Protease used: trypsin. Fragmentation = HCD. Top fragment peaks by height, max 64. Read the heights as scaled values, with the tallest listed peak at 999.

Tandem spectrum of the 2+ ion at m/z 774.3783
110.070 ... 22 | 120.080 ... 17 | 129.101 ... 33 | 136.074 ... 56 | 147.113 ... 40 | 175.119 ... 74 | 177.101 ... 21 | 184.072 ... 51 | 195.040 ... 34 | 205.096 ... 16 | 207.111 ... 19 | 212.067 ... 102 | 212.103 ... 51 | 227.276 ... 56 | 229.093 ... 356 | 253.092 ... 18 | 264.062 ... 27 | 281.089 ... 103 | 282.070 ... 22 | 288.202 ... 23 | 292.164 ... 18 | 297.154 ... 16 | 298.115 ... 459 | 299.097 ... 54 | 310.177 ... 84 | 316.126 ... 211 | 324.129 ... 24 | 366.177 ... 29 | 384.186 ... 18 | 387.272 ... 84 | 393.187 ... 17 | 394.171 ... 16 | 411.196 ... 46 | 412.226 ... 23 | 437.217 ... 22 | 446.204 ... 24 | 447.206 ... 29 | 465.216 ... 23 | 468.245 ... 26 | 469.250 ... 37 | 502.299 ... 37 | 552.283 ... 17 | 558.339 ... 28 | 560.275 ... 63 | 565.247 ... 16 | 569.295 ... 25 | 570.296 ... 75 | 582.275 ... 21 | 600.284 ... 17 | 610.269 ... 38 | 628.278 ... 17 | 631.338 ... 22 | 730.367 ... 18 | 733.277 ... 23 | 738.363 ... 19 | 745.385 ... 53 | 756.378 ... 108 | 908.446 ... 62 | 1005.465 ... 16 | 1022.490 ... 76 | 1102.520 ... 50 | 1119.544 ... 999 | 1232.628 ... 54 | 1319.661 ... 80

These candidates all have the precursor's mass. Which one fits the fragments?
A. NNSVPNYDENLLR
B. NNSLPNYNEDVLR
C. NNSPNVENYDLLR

B fits best. In terms of matched b and y ions, the counts are 6 for A, 14 for B and 6 for C.

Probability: 0.99
Peak identities: {"y_1": 175.12, "y_2": 288.20, "y_3": 387.27, "y_4": 502.30, "y_5": 631.34, "y_6": 745.39, "y_7": 908.45, "y_8": 1022.49, "y_9": 1119.54, "y_9^2": 560.28, "y_10": 1232.63, "y_11": 1319.66, "b_2": 229.09, "b_3": 316.13, "y_8-NH3": 1005.47, "y_9-NH3": 1102.52, "b_2-NH3": 212.07, "b_3-H2O": 298.12, "b_3-NH3": 299.10, "b_4-H2O": 411.20, "internal PN": 212.10, "internal PNYNED": 733.28, "Y immonium": 136.07}